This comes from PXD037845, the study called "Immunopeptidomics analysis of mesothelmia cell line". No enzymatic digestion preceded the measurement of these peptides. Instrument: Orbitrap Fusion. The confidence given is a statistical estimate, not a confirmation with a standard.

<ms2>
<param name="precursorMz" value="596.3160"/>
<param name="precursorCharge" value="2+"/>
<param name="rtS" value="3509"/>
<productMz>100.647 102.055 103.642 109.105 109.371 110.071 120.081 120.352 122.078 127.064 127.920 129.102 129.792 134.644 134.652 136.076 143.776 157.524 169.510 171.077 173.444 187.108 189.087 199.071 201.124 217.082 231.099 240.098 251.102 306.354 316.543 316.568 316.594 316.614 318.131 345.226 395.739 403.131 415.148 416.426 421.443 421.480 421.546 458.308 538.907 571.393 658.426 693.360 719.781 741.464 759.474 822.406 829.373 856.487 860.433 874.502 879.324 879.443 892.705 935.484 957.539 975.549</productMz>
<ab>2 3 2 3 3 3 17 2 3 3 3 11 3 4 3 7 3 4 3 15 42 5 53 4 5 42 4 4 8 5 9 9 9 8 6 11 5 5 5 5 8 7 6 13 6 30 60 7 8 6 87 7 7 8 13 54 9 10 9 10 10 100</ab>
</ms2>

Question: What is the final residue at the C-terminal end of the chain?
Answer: It is leucine or isoleucine (L/I).

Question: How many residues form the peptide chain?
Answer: 11 residues in total.

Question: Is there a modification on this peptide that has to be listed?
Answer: No, there is none to report.

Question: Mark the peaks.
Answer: 345.226 -> y3 +RGL; 458.308 -> y4 +I; 571.393 -> y5 +L; 658.426 -> y6 +S; 759.474 -> y7 +T; 874.502 -> y8 +D; 975.549 -> y9 +T; 217.082 -> b2 +SE; 318.131 -> b3 +T; 741.464 -> y7-H2O; 856.487 -> y8-H2O; 957.539 -> y9-H2O; 199.071 -> b2-H2O; 415.148 -> b4-H2O; 189.087 -> a2; 201.124 -> internal-SL; 231.099 -> internal-ET; 102.055 -> imm. E

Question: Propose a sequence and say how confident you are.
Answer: SETDTSLIRGL [confident]

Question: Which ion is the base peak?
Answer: m/z 975.549 is identified as y9, representing the last 9 residues (TDTSLIRGL), charge 1+.

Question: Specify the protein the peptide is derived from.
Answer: T-complex protein 1 subunit zeta (CCT6A, P40227), residues 200 to 210.

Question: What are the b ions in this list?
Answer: b2 and b3.